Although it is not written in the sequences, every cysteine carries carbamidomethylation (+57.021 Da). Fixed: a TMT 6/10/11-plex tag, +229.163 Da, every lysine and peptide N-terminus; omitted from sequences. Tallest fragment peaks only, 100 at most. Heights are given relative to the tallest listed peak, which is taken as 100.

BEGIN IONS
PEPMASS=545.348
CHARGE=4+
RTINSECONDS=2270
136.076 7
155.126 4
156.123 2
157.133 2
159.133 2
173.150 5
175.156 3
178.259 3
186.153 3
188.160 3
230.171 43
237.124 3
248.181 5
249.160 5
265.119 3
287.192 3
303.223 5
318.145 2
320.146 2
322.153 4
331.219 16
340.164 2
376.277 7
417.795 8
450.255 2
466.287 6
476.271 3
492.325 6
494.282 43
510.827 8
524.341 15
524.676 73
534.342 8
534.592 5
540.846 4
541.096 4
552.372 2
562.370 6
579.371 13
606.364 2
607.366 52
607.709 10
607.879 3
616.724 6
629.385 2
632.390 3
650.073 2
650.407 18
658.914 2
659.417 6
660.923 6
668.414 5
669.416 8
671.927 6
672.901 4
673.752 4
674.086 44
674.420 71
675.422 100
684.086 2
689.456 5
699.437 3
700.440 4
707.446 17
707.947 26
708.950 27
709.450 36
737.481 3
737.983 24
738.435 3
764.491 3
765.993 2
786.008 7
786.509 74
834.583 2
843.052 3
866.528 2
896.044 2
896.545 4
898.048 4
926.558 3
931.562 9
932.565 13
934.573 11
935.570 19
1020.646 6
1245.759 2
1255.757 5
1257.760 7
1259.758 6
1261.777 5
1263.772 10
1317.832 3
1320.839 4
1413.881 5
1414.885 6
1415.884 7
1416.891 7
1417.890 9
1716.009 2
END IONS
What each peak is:
376.277: y1
834.583: y3
417.795: y3^2
1020.646: y5
510.827: y5^2
689.456: y6^2
737.983: y7^2
492.325: y7^3
786.509: y8^2
524.676: y8^3
843.052: y9^2
562.370: y9^3
616.724: y10^3
331.219: b1
494.282: b2
607.366: b3
672.901: b8^2
476.271: b2-H2O
303.223: a1
466.287: a2
579.371: a3
540.846: p-H2O^4
541.096: p-NH3^4
552.372: internal PPK
738.435: internal PPKGE
136.076: immonium Y
230.171: cleaved tag
Peptide call: TYIPPKGETKK
ID confidence: 0.99
Competing matches: n/a
Modified residues: only the fixed ones; Bonds covered: 8 of 10; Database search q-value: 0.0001; Residues the ladder does not order: G7-E8, T9-K10

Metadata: Organism(s): Cricetulus griseus. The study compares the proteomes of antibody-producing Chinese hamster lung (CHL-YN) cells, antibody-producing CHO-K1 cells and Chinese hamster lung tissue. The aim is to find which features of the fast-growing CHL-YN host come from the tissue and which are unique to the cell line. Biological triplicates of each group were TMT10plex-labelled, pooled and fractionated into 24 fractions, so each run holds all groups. Sample conditions: tmt channels: CHO-K1-IgG cells, CHL-YN-IgG cells, lung tissue (triplicates); fraction: 24. Protein digestion was performed with trypsin. Spectra were acquired by HCD fragmentation; the instrument was Orbitrap Fusion Lumos.